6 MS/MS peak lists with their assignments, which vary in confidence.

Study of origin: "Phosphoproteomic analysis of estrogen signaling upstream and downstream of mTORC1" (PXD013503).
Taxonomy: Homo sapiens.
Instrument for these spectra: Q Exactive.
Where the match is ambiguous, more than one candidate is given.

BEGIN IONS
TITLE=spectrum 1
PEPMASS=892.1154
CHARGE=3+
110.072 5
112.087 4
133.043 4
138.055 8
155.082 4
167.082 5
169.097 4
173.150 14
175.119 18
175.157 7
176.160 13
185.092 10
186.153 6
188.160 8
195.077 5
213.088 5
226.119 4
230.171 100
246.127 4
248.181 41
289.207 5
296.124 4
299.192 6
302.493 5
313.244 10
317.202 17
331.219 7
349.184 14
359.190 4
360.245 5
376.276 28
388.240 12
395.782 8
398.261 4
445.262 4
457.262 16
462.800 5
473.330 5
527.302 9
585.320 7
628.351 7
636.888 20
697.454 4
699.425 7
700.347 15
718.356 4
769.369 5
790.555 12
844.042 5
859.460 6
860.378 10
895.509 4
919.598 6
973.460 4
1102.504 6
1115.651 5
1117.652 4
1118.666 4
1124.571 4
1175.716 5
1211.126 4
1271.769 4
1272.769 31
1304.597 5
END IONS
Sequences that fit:
#1 (tmt)-SAS(ph)QDC(cam)IETTPGAQEGK(tmt)K(tmt), probability 0.98
Explained intensity: 52%
Protein's organism: Homo sapiens
Observed mass: 2673.324 Da
Stretches of unproven order: S3-T10, G12-Q14, G16-K17
Identified fragments: {"imm. C(cam)": 133.04, "int(PGA)": 226.12, "whole tag": 230.17, "a1": 289.21, "b1": 317.20, "a2": 360.25, "y1": 376.28, "b2": 388.24, "y3 2+": 395.78, "b3-H3PO4": 457.26, "b4-H3PO4": 585.32, "y8 2+": 636.89, "b5-H3PO4": 700.35, "y3": 790.56, "prec-H3PO4 3+": 859.46, "b6-H3PO4": 860.38, "y4": 919.60, "b7-H3PO4": 973.46, "b8-H3PO4": 1102.50, "y7": 1175.72, "y8": 1272.77, "b10-H3PO4": 1304.60}

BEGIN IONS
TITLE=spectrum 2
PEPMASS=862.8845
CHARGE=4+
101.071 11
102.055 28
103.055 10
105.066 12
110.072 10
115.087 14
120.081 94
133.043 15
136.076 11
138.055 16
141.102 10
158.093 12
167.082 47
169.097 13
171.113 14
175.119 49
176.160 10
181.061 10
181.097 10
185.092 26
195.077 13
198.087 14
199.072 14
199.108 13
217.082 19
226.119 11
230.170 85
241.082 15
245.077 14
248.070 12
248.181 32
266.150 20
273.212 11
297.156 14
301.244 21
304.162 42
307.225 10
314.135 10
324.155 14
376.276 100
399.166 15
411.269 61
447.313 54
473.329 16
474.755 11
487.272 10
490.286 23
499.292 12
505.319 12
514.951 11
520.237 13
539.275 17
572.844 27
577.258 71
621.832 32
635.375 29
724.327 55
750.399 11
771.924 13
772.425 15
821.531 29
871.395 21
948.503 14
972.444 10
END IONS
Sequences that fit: no reliable match
Observed mass: 3447.509 Da

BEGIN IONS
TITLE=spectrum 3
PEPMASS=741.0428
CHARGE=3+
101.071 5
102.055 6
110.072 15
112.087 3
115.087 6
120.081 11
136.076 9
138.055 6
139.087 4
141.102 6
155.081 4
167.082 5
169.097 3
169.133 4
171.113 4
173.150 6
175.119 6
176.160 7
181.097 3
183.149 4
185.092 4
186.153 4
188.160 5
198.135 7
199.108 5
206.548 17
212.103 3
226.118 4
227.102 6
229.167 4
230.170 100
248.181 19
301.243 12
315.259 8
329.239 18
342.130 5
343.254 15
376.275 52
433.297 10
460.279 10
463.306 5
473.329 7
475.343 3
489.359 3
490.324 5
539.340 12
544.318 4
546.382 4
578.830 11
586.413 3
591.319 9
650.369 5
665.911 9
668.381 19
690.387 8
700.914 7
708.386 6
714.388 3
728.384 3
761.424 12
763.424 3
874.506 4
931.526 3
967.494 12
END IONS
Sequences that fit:
#1 (tmt)-VMMVALGRS(ph)PSDEYK(tmt), probability 0.99
Explained intensity: 54%
Protein's organism: Homo sapiens
Observed mass: 2220.107 Da
Stretches of unproven order: P10-D12
Identified fragments: {"imm. E": 102.06, "imm. R-NH3": 112.09, "imm. Y": 136.08, "whole tag": 230.17, "a1": 301.24, "b1": 329.24, "y1": 376.28, "b2": 460.28, "y2": 539.34, "b8 2+": 544.32, "b9-H3PO4 2+": 578.83, "b3": 591.32, "y3-H2O": 650.37, "y3": 668.38, "b4": 690.39, "prec-H3PO4 3+": 708.39, "b12-H3PO4 2+": 728.38, "b5": 761.42, "b6": 874.51, "b7": 931.53, "y6": 967.49}

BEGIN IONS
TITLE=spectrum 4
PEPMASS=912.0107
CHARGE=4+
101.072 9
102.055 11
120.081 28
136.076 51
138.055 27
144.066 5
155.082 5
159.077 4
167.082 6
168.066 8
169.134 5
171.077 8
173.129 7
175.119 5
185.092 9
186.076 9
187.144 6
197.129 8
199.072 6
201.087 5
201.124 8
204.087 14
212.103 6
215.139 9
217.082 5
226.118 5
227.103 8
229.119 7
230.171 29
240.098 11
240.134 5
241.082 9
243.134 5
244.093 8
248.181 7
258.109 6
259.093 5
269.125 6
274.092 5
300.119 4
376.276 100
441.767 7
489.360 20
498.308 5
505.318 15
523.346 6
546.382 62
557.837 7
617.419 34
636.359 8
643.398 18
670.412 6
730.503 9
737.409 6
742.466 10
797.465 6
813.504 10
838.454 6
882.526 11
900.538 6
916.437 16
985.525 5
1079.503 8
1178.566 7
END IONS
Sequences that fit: no peptide assigned
Observed mass: 3644.014 Da

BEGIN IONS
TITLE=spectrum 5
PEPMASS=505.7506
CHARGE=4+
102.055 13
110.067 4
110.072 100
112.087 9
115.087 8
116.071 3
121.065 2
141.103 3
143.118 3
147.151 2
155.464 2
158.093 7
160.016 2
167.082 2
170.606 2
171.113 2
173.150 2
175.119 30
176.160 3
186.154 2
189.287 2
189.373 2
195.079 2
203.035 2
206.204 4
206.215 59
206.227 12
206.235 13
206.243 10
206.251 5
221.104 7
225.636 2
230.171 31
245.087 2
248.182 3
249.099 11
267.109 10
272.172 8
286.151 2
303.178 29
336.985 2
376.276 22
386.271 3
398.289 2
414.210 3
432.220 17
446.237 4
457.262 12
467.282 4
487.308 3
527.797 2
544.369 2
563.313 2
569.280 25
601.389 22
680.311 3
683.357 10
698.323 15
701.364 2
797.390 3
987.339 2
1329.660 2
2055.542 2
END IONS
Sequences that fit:
#1 (tmt)-RPASVS(ph)SSAAVEHEQR, probability 0.25
#2 (tmt)-RPASVSSS(ph)AAVEHEQR, probability 0.25
#3 (tmt)-RPASVSS(ph)SAAVEHEQR, probability 0.25
#4 (tmt)-RPAS(ph)VSSSAAVEHEQR, probability 0.20
The doubt is over which residue is modified.
Protein's organism: Homo sapiens
Observed mass: 2018.973 Da
Identified fragments (first sequence): {"imm. E": 102.06, "imm. H": 110.07, "imm. R-NH3": 112.09, "int(AV-CO)": 143.12, "y1-NH3": 158.09, "int(AV)": 171.11, "y1": 175.12, "whole tag": 230.17, "int(EH-H2O)": 249.10, "int(EH)": 267.11, "y2-NH3": 286.15, "y2": 303.18, "b1": 386.27, "y3-H2O": 414.21, "y3": 432.22, "b9-H3PO4 2+": 527.80, "b10-H3PO4 2+": 563.31, "y4": 569.28, "y5-H2O": 680.31, "y5": 698.32, "y6": 797.39}

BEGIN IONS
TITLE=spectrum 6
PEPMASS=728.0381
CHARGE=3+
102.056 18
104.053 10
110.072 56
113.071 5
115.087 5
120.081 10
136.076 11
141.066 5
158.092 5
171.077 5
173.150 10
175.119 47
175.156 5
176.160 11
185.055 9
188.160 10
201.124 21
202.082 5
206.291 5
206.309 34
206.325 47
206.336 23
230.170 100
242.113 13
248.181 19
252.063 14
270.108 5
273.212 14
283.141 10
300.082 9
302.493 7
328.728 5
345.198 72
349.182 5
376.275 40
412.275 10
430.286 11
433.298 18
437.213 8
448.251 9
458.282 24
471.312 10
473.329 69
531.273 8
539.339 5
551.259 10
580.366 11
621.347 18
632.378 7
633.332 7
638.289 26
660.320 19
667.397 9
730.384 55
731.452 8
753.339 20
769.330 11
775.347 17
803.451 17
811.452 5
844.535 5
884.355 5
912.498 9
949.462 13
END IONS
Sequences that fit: no confident match
Observed mass: 2181.092 Da